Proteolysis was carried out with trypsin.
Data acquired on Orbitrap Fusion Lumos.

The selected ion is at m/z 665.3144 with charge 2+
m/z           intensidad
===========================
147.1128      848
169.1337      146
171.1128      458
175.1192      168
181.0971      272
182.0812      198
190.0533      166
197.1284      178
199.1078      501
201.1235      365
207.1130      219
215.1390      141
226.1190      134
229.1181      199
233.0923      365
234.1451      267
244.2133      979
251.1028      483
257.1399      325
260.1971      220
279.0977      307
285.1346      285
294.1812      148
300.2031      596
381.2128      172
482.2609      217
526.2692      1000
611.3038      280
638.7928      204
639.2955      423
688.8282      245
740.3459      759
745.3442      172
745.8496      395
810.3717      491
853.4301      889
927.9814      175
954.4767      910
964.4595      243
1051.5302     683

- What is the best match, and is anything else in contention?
  YDPTIEETFSK - very strong, 99%

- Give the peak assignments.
  147.1128,y(1)
234.1451,y(2)
381.2128,y(3)
482.2609,y(4)
611.3038,y(5)
740.3459,y(6)
853.4301,y(7)
954.4767,y(8)
1051.5302,y(9)
526.2692,y(9)^2
279.0977,b(2)
251.1028,a(2)
171.1128,PT-CO internal
181.0971,PT-H2O internal
197.1284,TI-H2O internal
199.1078,PT internal
215.1390,TI internal

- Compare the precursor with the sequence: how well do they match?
  Expected m/z 665.3141; deviation +0.5 ppm.